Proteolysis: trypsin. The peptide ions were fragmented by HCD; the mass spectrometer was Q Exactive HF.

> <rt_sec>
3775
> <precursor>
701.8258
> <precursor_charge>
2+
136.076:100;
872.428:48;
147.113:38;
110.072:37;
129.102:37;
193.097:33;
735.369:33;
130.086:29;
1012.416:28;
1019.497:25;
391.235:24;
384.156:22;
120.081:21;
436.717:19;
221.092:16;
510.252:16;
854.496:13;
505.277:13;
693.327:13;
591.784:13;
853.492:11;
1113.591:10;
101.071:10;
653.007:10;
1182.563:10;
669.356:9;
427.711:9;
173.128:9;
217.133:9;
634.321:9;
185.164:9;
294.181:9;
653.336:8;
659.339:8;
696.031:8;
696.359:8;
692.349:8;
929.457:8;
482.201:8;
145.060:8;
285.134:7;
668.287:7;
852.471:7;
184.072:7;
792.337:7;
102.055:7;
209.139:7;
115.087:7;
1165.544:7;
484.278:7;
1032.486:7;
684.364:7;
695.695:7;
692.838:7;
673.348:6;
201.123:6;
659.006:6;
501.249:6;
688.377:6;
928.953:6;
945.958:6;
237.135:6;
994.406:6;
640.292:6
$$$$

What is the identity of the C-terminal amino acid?
Lysine (K).

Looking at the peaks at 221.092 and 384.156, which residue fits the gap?
Difference 163.064, in line with tyrosine (Y) (residue mass 163.063).

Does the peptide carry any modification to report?
Modifications to report: none.

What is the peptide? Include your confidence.
* GYYFHTENPFK (near certain, 99%)

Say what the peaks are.
immonium E 102.055 | immonium H 110.072 | immonium F 120.081 | y_1-H2O 129.102 | y_1-NH3 130.086 | immonium Y 136.076 | y_1 147.113 | a_2 193.097 | b_2 221.092 | internal-FH 285.134 | y_2 294.181 | b_3 384.156 | y_3 391.235 | y_7-H2O²⁺ 427.711 | y_7²⁺ 436.717 | internal-HTEN 482.201 | y_8-H2O²⁺ 501.249 | y_4 505.277 | y_8²⁺ 510.252 | y_9²⁺ 591.784 | y_5 634.321 | a_5 640.292 | b_5 668.287 | y_6 735.369 | y_7 872.428 | b_8-H2O 994.406 | b_8 1012.416 | y_8 1019.497 | y_9-NH3 1165.544 | y_9 1182.563

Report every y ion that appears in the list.
y1, y2, y3, y4, y5, y6, y7, y8 and y9.